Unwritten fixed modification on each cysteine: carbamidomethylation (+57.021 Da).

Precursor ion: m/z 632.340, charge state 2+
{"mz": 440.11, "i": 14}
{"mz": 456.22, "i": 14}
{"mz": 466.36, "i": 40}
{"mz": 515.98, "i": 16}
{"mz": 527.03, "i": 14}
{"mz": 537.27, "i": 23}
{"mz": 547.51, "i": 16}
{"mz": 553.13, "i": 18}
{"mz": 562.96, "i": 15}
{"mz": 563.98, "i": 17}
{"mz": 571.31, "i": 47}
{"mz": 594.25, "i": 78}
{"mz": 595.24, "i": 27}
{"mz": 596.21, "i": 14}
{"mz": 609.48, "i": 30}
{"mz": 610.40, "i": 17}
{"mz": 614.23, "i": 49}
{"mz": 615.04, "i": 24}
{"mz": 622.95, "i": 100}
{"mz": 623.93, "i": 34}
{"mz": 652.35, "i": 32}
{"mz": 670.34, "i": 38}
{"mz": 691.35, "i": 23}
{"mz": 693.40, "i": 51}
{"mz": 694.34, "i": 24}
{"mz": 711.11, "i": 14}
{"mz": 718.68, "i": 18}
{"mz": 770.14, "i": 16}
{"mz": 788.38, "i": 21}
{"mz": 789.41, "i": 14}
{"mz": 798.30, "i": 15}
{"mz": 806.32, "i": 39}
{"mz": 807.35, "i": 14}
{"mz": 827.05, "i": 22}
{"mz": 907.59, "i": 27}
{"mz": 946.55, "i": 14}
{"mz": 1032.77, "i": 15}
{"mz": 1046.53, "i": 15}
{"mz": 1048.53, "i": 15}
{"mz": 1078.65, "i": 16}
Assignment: GLGETLVGAFSGR (0.99)
Mods: none | Monoisotopic mass: 1262.6619 Da | Explained intensity: 45% | Bond coverage: 7 of 12 | Neutral mass: 1262.665 Da
Annotated peaks:
y(4)	466.36
y(5)	537.27
y(6)	594.25
y(7)	693.40
y(8)	806.32
y(9)	907.59
y(11)^2	547.51
b(6)	571.31
b(7)	670.34
b(9)	798.30
b(7)-H2O	652.35
y(6)+i	595.24
y(7)+i	694.34
y(8)+i	807.35

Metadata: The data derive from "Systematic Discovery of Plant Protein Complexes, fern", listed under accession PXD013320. The sample under study is from Ceratopteris richardii. Conditions of this sample: run type: fraction series; material: frond extract; extract: native extract, size exclusion chromatography. Protease for the digest: trypsin. MS instrument: Orbitrap Fusion. Fragments were measured at unit resolution, so match them within 0.5 m/z.